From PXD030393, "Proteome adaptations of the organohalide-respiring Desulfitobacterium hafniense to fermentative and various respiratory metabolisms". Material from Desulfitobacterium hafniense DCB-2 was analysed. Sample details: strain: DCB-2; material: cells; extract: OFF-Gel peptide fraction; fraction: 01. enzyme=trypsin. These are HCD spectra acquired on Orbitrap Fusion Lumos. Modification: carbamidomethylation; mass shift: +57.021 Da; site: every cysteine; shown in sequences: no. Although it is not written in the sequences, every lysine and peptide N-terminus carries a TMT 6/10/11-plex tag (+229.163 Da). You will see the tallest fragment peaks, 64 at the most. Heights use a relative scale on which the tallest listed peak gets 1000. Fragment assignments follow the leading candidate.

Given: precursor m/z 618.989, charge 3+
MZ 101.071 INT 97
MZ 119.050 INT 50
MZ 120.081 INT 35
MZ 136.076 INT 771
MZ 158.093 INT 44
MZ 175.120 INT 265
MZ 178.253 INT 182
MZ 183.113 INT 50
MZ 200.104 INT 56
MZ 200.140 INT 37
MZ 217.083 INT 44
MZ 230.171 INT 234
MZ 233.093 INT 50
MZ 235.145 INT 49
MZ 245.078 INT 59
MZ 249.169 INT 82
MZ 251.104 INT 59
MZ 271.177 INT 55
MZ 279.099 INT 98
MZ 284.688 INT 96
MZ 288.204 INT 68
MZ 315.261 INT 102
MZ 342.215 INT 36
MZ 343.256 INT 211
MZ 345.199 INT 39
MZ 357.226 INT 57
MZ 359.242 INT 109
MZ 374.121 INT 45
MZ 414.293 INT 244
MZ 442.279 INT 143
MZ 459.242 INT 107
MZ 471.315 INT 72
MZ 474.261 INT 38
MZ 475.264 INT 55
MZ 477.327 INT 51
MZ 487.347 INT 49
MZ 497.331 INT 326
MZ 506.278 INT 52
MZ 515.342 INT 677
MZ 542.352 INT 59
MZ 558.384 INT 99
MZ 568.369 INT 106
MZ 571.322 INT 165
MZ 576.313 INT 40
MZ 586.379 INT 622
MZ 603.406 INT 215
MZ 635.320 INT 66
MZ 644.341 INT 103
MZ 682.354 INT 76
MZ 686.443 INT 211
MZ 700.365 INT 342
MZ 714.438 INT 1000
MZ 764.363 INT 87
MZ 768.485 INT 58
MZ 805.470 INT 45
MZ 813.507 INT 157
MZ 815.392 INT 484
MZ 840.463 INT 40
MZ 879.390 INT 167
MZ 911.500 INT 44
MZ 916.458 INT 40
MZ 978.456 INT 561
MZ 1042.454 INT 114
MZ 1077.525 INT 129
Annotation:
mz,ion
175.12,y1
288.20,y2
359.24,y3
506.28,y4
635.32,y5
764.36,y6
879.39,y7
1042.45,y8
343.26,b1
414.29,b2
515.34,b3
586.38,b4
714.44,b5
813.51,b6
158.09,y1-NH3
271.18,y2-NH3
342.22,y3-NH3
442.28,y4-CH4SO
571.32,y5-CH4SO
700.37,y6-CH4SO
815.39,y7-CH4SO
978.46,y8-CH4SO
1077.53,y9-CH4SO
497.33,b3-H2O
568.37,b4-H2O
315.26,a1
487.35,a3
558.38,a4
686.44,a5
200.10,internal AQ
217.08,internal DE-CO
245.08,internal DE
251.10,internal YD-CO
279.10,internal YD
374.12,internal DEE
101.07,Imm-Q
136.08,Imm-Y
230.17,cleaved tag
Proposed peptide: IATAQVYDEEM(ox)ALR [0.99]
Modifications: oxidation on M11
Molecular formula: C77[13C]4H132N19[15N]O27S
Calculated monoisotopic mass: 1853.9396 Da
Share of listed intensity explained: 82%
Cleavages seen: 13 of 13
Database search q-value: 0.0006
Protein's organism: Desulfitobacterium hafniense